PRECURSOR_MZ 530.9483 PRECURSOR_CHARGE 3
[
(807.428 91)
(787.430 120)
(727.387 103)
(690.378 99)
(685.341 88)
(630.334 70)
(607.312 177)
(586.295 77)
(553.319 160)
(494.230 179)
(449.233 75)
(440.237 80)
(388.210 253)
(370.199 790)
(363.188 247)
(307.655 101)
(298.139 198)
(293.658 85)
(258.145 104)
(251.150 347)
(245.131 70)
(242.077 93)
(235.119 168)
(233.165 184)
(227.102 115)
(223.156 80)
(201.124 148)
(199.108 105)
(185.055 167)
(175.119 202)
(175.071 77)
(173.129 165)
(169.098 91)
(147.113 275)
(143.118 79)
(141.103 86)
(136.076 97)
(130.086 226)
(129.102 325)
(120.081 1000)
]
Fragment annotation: 129.102 -> y1-H2O; 130.086 -> y1-NH3; 147.113 -> y1; 173.129 -> int. VT-CO; 199.108 -> int. PE-CO; 201.124 -> int. VT; 223.156 -> a2; 227.102 -> int. PE; 235.119 -> int. HP; 245.131 -> int. IM; 251.150 -> b2; 258.145 -> y2-H2O; 298.139 -> int. PEA; 307.655 -> b5 2+; 363.188 -> y3; 370.199 -> b3-H2O; 388.210 -> b3; 494.230 -> y4; 607.312 -> y5; 685.341 -> b6; 727.387 -> y13 2+; 807.428 -> y7
Call: HLHPEAVTVIMSEK, 0.99
PTMs: none; Molecular formula: C70H115N19O21S; Intensity explained: 60%; Bonds covered: 10 of 13; Source protein: DNA topoisomerase 4 subunit A (parC, B4F2J2); Residues: 735-748; Precursor neutral mass: 1589.823 Da; Stretches of unproven order: P4-E5, T8-V9, S12-E13

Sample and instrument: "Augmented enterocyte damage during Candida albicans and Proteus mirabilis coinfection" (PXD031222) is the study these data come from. Organisms in this study: Candida albicans and Proteus mirabilis HI4320. The sample: strain: HI4320; medium: KBM cell culture medium; treatment: none (unconditioned medium); time: 5 h. The proteins had been digested by trypsin. The peptides were measured on Q Exactive HF.